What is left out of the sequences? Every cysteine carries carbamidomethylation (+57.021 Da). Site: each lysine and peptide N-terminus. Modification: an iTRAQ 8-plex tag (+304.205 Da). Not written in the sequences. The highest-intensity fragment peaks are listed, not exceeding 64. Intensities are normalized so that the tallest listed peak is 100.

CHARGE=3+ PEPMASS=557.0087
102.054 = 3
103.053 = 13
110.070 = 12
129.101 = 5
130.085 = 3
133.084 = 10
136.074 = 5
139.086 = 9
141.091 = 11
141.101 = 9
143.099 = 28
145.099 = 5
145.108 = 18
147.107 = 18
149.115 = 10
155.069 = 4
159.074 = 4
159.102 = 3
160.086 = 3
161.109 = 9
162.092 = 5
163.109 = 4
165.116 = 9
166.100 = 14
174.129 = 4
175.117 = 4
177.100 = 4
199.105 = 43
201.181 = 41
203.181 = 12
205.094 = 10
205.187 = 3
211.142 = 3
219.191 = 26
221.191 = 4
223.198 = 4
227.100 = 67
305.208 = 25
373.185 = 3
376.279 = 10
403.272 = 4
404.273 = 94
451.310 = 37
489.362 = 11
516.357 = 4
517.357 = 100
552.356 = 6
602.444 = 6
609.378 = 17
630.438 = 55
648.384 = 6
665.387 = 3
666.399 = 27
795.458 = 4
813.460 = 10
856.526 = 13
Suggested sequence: VLLPEFGGTK (prob. 99%)
Calculated monoisotopic mass: 1668.0072 Da
Share of listed intensity explained: 63%
Bonds covered: 8 of 9
From protein: 10 kDa heat shock protein, mitochondrial (Dmel\CG11267, Q9VU35)
Position in protein: 71-80
Observed mass: 1668.004 Da
Stretches of unproven order: P4-E5
Matched peaks: b2 517.357, b1 404.273, internal-PE 227.100, b3 630.438, internal-PE-28 199.105, y1 451.310, y4 666.399, whole tag 305.208, y3 609.378, b5 856.526, a2 489.362, a1 376.279, internal-FG 205.094, y5 813.460, y2 552.356, a3 602.444, y4-18 648.384, internal-GT 159.074, y5-18 795.458, internal-FG-28 177.100, internal-LP 211.142, imm E 102.054

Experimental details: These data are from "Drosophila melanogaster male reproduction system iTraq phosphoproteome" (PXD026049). Organism of origin: Drosophila melanogaster. Experimental condition: material: male reproductive system (testis, accessory gland, ejaculatory duct, ejaculatory bulb); extract: TiO2 phosphopeptide enrichment; mixed conditions: Wolbachia wMel-infected and uninfected males, 3 replicates each. Proteolysis was carried out with trypsin. Instrument: Q Exactive HF (fragmentation by HCD).